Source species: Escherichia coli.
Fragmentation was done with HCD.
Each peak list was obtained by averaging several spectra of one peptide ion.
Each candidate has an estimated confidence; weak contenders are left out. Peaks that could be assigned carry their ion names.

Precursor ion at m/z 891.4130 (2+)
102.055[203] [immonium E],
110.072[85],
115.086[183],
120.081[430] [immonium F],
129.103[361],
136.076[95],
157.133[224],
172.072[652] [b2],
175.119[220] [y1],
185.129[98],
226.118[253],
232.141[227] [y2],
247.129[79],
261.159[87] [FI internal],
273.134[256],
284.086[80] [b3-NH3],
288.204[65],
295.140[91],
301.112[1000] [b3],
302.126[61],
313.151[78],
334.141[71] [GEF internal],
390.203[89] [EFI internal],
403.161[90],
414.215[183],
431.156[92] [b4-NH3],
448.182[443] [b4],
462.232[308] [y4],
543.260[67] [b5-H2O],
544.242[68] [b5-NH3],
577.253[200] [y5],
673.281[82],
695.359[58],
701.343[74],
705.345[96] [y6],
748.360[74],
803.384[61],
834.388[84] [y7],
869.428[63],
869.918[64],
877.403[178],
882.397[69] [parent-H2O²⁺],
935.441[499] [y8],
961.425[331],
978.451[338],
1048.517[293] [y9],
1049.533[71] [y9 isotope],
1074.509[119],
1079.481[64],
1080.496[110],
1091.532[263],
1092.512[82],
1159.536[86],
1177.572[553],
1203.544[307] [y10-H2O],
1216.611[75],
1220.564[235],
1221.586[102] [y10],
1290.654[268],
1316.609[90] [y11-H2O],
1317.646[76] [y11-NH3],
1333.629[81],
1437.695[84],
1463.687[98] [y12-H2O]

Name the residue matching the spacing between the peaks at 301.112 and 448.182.
Between the peaks lies a gap of 147.070, matching phenylalanine (F), for which the residue mass is 147.068.

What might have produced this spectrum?
NGEFIE[+43.9898]ITEKDTEGR
Confidence: probable, 90%
Close rivals: NGEFIEITE[+43.9898]KDTEGR - outside chance, 10%
Too few site-determining ions to place the modification firmly.

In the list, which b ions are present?
b2, b3 and b4.